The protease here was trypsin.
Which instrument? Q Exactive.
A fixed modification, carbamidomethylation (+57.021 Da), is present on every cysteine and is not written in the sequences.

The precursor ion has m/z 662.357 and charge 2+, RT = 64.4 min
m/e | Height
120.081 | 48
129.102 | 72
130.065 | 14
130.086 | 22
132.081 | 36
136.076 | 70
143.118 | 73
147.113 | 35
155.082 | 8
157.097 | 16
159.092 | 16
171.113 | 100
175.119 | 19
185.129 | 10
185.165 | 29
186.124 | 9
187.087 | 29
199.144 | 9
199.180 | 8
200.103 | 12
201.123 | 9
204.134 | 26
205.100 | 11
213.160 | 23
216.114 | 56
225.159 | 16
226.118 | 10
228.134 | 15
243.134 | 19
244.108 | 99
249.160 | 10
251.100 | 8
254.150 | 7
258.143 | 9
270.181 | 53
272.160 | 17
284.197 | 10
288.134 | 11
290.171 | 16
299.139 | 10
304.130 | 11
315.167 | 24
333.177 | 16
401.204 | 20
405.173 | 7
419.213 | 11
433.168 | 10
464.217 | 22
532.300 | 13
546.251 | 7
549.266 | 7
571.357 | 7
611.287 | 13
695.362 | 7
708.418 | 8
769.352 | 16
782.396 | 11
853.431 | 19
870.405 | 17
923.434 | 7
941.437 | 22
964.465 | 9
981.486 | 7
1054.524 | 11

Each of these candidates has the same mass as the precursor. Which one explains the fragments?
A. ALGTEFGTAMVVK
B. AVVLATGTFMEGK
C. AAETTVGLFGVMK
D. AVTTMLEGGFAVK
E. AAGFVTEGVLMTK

B fits best. Matched b and y ions per candidate: 2 for A, 11 for B, 1 for C, 3 for D and 2 for E.

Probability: 90%
Identified fragments: 171.113: b2; 143.118: a2; 129.102: y1-H2O; 270.181: b3; 120.081: F immonium; 147.113: y1; 204.134: y2; 315.167: y3-H2O; 130.086: y1-NH3; 464.217: y4; 941.437: y9; 870.405: y8; 333.177: y3; 769.352: y7; 611.287: y5; 1054.524: y10; 284.197: int(VLA); 186.124: y2-H2O; 923.434: y9-H2O